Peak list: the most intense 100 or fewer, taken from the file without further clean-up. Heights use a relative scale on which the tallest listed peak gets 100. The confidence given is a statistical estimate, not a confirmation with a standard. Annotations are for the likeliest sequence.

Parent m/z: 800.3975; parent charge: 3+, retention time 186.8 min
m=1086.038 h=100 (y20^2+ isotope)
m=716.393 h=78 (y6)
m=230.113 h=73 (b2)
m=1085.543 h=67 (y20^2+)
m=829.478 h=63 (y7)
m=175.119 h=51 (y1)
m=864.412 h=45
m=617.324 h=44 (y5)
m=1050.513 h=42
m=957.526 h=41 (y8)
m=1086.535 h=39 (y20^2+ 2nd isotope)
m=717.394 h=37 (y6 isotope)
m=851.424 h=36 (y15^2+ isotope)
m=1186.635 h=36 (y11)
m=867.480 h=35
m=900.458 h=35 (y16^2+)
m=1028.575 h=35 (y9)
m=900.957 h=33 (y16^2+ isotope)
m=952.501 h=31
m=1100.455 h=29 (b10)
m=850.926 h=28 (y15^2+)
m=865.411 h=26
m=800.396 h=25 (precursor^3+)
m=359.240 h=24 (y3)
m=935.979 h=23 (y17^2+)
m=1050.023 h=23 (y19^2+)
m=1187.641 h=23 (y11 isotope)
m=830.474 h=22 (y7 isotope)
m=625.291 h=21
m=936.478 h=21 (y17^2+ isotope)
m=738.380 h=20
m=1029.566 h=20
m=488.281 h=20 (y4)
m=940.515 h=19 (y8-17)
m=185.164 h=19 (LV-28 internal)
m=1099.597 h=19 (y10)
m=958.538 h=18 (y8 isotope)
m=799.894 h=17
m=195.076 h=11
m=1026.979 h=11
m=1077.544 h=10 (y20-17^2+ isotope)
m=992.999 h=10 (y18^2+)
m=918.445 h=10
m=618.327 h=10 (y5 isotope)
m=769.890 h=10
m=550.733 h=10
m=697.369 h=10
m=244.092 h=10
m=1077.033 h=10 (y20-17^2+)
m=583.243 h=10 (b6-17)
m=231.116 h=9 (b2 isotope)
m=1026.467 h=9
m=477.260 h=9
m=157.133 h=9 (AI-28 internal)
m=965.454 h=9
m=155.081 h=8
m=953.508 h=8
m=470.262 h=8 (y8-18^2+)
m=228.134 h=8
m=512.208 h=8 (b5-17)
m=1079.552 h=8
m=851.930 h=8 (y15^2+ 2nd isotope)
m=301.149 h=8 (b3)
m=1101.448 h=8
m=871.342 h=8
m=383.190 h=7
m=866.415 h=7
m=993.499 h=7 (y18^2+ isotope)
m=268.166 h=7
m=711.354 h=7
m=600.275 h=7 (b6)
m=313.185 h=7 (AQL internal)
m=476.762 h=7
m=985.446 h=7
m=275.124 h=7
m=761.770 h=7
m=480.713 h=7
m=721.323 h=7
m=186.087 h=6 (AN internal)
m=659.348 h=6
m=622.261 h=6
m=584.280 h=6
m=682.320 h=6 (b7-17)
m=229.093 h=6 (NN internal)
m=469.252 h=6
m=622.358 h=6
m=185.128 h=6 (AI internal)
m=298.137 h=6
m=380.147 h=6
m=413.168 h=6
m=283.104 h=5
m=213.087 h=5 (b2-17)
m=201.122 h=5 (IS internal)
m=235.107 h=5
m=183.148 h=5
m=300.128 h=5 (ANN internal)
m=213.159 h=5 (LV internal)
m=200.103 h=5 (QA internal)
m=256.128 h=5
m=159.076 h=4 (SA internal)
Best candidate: TQANNAVYTDISAAQLVEEAIR + a sodium ion in place of a proton (+21.982 Da) (site open) (confidence 0.90)
Taxon: Pseudomonas aeruginosa; Neutral mass: 2398.171 Da

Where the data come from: Sample origin: Pseudomonas aeruginosa PAO1. The sample: material: cells; medium: M9 minimal medium; time: 16 h (mid-log phase). Peptides were produced with trypsin as the protease. The experiment used Q Exactive as its mass spectrometer.